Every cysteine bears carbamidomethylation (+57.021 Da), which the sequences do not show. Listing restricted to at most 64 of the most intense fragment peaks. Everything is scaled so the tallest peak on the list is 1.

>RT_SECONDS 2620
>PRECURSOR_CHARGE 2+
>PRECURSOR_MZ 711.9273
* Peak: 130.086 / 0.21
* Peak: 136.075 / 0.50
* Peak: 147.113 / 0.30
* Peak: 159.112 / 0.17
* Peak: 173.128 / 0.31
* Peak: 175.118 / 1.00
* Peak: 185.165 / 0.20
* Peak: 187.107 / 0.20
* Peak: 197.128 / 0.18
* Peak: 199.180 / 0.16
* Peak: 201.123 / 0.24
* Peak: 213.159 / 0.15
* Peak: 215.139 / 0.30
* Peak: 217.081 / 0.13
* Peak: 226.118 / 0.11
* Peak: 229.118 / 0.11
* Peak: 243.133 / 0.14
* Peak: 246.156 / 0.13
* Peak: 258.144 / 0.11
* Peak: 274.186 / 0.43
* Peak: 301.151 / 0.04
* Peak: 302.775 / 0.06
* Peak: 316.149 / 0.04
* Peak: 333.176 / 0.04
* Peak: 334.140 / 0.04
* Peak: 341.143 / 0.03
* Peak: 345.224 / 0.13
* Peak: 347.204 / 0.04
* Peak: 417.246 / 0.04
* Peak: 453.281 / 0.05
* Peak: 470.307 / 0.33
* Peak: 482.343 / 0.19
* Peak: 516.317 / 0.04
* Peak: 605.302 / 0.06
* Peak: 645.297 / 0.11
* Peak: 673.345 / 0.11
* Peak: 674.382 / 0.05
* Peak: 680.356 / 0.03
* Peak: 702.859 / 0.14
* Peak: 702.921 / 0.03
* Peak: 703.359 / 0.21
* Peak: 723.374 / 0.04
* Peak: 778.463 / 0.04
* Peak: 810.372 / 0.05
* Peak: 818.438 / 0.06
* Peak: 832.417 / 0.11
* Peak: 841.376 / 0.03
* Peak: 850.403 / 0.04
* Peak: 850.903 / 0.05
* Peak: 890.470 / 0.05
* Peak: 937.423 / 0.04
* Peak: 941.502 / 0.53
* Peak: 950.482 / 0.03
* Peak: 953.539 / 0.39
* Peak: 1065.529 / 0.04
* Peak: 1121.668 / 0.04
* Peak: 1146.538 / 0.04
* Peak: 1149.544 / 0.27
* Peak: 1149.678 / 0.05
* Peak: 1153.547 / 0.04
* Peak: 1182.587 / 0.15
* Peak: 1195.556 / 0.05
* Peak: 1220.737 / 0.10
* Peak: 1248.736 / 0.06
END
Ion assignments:
- 175.12: y1 +R
- 274.19: y2 +V
- 470.31: y4 +PV
- 941.50: y9
- 213.16: b2 +VL
- 482.34: b4 +LR
- 953.54: b9
- 1248.74: b12 +PVV
- 453.28: y4-NH3
- 185.17: a2
- 1220.74: a12
- 702.92: precursor-H2O^2+
Rank 1: VLLRPSGTEPVVR (prob. 0.90)
PTMs: none; Chemical formula: C63H111N19O18; Calculated mass: 1421.8354 Da; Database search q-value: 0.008; Observed mass: 1421.840 Da; Order not shown by the fragments: V1-L2, L3-R4, P5-E9, P10-V11

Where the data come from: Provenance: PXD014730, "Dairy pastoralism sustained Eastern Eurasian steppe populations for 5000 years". Conditions of this sample: organism: Homo sapiens (ancient); material: dental calculus; extract: demineralized, SP3 protein extraction. Proteolysis: trypsin. Acquisition was done on Q Exactive.